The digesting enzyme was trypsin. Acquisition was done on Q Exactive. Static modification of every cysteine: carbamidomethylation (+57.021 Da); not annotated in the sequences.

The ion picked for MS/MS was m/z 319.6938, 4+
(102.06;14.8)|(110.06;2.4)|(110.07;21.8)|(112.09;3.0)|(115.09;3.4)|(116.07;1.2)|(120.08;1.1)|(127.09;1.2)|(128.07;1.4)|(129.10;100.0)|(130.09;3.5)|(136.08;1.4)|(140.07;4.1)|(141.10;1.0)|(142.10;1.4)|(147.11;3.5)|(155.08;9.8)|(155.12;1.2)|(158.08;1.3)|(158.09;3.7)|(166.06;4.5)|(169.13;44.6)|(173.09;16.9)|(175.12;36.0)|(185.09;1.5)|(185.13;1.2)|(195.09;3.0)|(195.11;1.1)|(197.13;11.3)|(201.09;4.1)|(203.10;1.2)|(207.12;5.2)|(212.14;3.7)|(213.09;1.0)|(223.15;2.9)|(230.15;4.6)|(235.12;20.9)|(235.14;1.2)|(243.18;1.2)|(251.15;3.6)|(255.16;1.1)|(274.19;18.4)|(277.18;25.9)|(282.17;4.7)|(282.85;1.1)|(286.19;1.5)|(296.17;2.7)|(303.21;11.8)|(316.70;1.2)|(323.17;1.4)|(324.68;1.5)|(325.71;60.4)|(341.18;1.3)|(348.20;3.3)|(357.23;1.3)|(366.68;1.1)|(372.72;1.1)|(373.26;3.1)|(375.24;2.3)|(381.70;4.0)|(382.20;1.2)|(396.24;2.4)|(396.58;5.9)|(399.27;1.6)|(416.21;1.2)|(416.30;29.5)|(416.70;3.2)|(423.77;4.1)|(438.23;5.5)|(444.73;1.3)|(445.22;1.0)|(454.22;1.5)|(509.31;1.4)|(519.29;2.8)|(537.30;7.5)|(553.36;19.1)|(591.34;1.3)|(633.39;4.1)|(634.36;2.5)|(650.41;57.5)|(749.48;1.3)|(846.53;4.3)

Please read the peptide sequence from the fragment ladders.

A precursor at m/z 319.6938 with charge 4+ means a neutral mass of 1274.746 Da.

y ladder, starting at 19.018 for water plus a proton, read from the C-terminus:
y1 175.12: +156.10 = R
y2 303.21: +128.09 = K
y3 416.30: +113.09 = L/I
y4 553.36: +137.06 = H
y5 650.41: +97.05 = P
y6 749.48: +99.07 = V
y7 846.53: +97.05 = P
Delta mass, final y ion to intact peptide (MH+): 429.22 = an open gap

That gives <429.22>PVPHLKR; these steps do not settle the rest. I and L are not distinguished.

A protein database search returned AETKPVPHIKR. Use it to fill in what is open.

AETK accounts for the 429.22 gap (calc. 429.222).
Total: 1274.746 Da calculated, 1274.746 Da from the precursor.

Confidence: high
Labelled peaks: 102.06 = imm. E | 110.07 = imm. H | 112.09 = imm. R-NH3 | 158.09 = y1-NH3+ | 169.13 = internal PV-CO | 173.09 = a2+ | 175.12 = y1+ | 197.13 = internal PV | 201.09 = b2+ | 207.12 = internal PH-CO | 212.14 = internal TK-H2O | 223.15 = internal HI-CO | 230.15 = internal TK | 235.12 = internal PH | 251.15 = internal HI | 277.18 = y4++ | 282.85 = y7+++ | 286.19 = y2-NH3+ | 303.21 = y2+ | 325.71 = y5++ | 348.20 = internal PHI | 375.24 = y6++ | 399.27 = y3-NH3+ | 416.30 = y3+ | 423.77 = y7++ | 553.36 = y4+ | 633.39 = y5-NH3+ | 650.41 = y5+ | 749.48 = y6+ | 846.53 = y7+